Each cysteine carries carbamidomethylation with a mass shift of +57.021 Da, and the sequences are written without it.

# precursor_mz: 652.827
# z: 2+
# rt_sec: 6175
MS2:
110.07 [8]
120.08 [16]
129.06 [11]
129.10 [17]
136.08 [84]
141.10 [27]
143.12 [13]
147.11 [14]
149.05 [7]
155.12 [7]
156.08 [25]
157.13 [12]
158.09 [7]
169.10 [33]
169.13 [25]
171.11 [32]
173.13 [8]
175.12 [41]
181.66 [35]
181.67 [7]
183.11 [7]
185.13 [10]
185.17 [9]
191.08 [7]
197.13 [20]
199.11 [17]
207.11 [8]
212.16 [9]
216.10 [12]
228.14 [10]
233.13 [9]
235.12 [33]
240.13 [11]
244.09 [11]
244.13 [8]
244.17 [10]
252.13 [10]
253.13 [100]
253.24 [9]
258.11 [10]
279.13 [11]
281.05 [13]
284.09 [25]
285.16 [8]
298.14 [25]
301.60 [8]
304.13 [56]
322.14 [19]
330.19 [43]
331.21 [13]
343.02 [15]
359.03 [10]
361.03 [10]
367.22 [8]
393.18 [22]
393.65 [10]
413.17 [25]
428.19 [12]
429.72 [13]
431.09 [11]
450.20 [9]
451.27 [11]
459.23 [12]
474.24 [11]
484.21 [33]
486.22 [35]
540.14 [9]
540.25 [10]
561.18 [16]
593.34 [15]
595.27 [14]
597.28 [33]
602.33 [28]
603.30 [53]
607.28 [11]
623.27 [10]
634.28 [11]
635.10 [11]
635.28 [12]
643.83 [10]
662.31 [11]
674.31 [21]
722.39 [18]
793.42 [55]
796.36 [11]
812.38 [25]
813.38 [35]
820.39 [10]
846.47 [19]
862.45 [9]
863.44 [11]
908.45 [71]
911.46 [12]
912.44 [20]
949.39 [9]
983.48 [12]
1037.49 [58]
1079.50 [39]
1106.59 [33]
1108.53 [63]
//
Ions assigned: 175.12 is y1, 331.21 is y3, 593.34 is y5, 722.39 is y6, 793.42 is y7, 908.45 is y8, 1037.49 is y9, 1108.53 is y10, 603.30 is y11(2+), 197.13 is b2, 158.09 is y1-NH3, 169.13 is a2, 643.83 is parent-H2O(2+), 298.14 is internal PAE, 413.17 is internal PAEN(+0.98), 136.08 is immonium Y
Sequence: VPAEN(+0.98)AEYVGVR, near certain
Modifications: deamidation on N5
Chemical formula: C57H89N15O20
Explained intensity: 29%
Bonds covered: 9 of 11
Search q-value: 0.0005
Protein match: RNA polymerase-binding transcription factor CarD (carD, P9WJG3)
Residues: 48-59
Organism: Mycobacterium tuberculosis
Stretches of unproven order: Y8-V9, G10-V11

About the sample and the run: The sample under study is from Mycobacterium tuberculosis H37Rv. Peptides were generated by digestion with trypsin. Instrument: Orbitrap Eclipse.